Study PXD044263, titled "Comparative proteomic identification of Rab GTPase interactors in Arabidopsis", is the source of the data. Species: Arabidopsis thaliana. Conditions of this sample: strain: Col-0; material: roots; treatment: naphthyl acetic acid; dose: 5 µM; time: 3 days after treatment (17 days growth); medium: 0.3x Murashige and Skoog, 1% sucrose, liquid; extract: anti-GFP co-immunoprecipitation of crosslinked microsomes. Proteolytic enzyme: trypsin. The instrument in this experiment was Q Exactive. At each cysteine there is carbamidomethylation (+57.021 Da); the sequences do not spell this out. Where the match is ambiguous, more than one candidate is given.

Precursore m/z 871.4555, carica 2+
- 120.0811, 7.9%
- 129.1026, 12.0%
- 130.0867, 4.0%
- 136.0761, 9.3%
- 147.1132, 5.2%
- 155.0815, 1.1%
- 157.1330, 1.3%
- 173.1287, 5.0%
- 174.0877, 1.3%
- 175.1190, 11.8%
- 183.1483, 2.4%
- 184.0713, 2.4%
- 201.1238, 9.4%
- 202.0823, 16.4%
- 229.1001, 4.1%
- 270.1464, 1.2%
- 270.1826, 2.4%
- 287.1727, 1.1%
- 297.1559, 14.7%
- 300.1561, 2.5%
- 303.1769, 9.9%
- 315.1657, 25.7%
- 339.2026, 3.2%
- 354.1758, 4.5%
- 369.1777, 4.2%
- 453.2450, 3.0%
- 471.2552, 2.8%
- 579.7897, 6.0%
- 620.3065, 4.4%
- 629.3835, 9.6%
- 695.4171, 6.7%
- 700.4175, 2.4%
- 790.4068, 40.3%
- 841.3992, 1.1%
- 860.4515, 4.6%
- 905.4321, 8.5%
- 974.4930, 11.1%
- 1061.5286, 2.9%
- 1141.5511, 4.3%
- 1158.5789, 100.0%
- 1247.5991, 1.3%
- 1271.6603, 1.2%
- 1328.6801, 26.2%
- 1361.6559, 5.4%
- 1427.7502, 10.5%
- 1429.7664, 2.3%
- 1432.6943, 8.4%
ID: NSIVGLPGVDGLSTEQR (prob. 99%)
Mods: none
Elemental formula: C73H124N22O27
Monoisotopic mass: 1740.9006 Da
Precursor mass error: -2.4 ppm
Share of listed intensity explained: 74%
Backbone bonds with an ion: 11 of 16
Measured neutral mass: 1740.896 Da
Order not shown by the fragments: N1-S2, G8-V9, G11-L12, S13-E15
Peak assignments:
PG internal	155.0815
SI-CO internal	173.1287
a2	174.0877
y1	175.1190
b2-H2O	184.0713
SI internal	201.1238
b2	202.0823
IVG internal	270.1826
a3	287.1727
b3-H2O	297.1559
y2	303.1769
b3	315.1657
PGVD internal	369.1777
b5-H2O	453.2450
b5	471.2552
y11^2	579.7897
y5	620.3065
y7	790.4068
y8	905.4321
y10	1061.5286
y11-NH3	1141.5511
y11	1158.5789
y12	1271.6603
y13	1328.6801
y14	1427.7502